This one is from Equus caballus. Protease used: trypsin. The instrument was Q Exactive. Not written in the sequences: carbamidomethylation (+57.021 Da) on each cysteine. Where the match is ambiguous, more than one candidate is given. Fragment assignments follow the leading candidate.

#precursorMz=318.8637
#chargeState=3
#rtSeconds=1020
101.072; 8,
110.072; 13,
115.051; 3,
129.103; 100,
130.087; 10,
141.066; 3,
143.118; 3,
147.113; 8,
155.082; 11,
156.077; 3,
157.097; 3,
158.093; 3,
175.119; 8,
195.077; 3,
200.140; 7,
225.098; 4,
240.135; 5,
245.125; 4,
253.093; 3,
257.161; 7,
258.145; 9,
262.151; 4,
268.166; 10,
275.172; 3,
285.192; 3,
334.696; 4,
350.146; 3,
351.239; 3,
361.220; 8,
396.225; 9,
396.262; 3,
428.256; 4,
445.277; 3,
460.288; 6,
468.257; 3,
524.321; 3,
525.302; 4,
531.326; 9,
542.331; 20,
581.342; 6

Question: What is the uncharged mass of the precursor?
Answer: Using (m/z − 1.00728) × 3, the mass is 953.569 Da.

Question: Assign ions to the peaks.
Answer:
Q immonium 101.072
internal-GG 115.051
a(2) 129.103
y(1)-NH3 130.087
y(1) 147.113
internal-PG 155.082
b(2) 157.097
internal-AK 200.140
y(2)-H2O 257.161
y(2)-NH3 258.145
internal-PGL 268.166
y(2) 275.172
b(5)-NH3 396.225
internal-KPGL 396.262
y(9)++ 428.256
y(4) 445.277
y(5)-NH3 525.302
y(5) 542.331

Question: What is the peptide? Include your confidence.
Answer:
  VGGAKPGLQK (confidence 99%)

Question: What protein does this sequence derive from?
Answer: Carbonic anhydrase (CA2, F6YS25), residues 238 to 247.

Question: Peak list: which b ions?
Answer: b2.